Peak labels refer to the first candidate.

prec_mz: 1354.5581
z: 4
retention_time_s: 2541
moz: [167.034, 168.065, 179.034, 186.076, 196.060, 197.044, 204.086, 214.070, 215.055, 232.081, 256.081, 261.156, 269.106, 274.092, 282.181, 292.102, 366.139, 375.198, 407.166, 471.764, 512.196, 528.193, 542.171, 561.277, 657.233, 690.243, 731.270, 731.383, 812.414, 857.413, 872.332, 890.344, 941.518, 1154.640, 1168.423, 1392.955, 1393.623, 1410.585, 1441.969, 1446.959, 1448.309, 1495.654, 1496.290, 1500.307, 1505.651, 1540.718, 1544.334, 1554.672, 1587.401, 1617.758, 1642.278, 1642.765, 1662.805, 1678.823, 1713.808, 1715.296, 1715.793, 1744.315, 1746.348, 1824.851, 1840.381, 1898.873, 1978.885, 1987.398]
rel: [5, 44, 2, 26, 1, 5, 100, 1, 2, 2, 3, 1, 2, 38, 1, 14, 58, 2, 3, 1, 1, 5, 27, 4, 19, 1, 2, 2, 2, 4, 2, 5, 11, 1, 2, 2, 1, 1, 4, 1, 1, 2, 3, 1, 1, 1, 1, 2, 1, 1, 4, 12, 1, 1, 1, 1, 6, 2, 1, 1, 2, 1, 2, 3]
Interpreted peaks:
| m/z | ion |
|---|---|
| 261.156 | y3 +GGK |
| 375.198 | y4 +N |
| 561.277 | y5 +W |
| 731.383 | y7 +AV |
| 941.518 | y9 +PI |
| 1154.640 | y11 +NV |
| 269.106 | b2 +MH |
| 890.344 | b7 |
| 1410.585 | b11 |
| 872.332 | b7-H2O |
| 168.065 | HexNAc-2H2O oxonium |
| 186.076 | HexNAc-H2O oxonium |
| 204.086 | HexNAc oxonium |
| 366.139 | HexHexNAc oxonium |
| 512.196 | HexHexNAcFuc oxonium |
| 528.193 | Hex2HexNAc oxonium |
| 1540.718 | Y0++ |
| 1715.296 | Y1+Fuc++ |
| 282.181 | internal PIA |
Suggested sequence: MHYDQSQPPYYNVTAMNVPIAVWNGGK with an N-glycan of about 2335 Da, composition not settled
Confidence: probable, 90%
Observed mass: 5414.203 Da

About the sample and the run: Protease: trypsin. Fragmentation used: HCD.